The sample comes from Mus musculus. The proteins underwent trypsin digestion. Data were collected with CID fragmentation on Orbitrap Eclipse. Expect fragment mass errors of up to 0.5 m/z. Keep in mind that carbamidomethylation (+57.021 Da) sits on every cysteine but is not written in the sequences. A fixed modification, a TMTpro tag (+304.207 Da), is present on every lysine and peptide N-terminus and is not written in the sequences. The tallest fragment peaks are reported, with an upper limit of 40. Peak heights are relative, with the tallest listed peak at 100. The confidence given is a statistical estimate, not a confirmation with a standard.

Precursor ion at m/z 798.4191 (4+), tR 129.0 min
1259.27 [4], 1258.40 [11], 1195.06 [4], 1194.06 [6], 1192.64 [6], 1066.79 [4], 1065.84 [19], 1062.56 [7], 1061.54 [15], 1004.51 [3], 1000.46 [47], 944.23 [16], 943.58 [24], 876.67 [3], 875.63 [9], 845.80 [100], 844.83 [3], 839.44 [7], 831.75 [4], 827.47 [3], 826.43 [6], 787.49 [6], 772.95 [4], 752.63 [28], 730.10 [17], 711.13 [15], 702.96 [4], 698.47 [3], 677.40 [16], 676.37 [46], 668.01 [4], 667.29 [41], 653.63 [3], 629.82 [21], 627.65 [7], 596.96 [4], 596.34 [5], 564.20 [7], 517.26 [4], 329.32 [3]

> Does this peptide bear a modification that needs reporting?
None.

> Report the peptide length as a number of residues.
Residue count: 22.

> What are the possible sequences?
EKEFFDVWPVLMGEAQPYSGPR
Confidence: 99%

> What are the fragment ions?
329.32 = y3 | 596.96 = y11^2 | 653.63 = y12^2 | 676.37 = y6 | 677.40 = y6 isotope | 752.63 = b7^2 | 787.49 = y7-NH3 | 845.80 = b8^2 | 875.63 = y8 | 876.67 = y8 isotope | 943.58 = b10^2 | 1000.46 = b11^2 | 1004.51 = y9 | 1061.54 = y10 | 1062.56 = y10 isotope | 1065.84 = b12^2 | 1192.64 = y11 | 1194.06 = b15^2 | 1258.40 = b16^2

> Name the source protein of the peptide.
Rod cGMP-specific 3',5'-cyclic phosphodiesterase subunit beta (Pde6b, P23440), residues 283 to 304.